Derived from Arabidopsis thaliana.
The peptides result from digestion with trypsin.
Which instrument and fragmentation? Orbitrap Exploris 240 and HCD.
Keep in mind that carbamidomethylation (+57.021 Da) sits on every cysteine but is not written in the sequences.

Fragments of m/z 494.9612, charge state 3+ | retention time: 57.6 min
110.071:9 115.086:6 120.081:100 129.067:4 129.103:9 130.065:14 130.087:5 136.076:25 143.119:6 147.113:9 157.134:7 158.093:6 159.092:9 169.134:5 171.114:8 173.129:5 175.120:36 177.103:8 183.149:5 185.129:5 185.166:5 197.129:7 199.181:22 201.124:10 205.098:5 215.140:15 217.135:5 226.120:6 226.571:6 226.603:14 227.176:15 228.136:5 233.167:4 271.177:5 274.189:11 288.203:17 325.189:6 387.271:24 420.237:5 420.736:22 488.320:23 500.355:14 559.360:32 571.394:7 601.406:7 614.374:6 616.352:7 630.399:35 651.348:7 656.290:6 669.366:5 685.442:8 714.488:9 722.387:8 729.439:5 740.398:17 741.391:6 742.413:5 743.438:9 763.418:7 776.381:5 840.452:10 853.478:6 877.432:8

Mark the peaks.
158.093 -> y1-NH3+, 169.134 -> a2+, 175.120 -> y1+, 197.129 -> b2+, 226.120 -> int(PAG), 228.136 -> int(AGV), 271.177 -> y2-NH3+, 288.203 -> y2+, 325.189 -> b4+, 488.320 -> y4+, 559.360 -> y5+, 630.399 -> y6+, 651.348 -> b8-H2O+, 669.366 -> b8+, 722.387 -> b9-H2O+, 740.398 -> b9+, 853.478 -> b10+

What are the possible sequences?
VPAGVSGTALAASLLR
Match probability: 99%
Could also be: nothing close

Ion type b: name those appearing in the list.
b2, b4, b8, b9 and b10.

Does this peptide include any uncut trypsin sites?
Missed cleavages: none.

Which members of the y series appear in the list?
y1, y2, y4, y5 and y6.

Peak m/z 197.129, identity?
That's b2+ at m/z 197.129, in other words the first 2 residues (VP), charge 1+.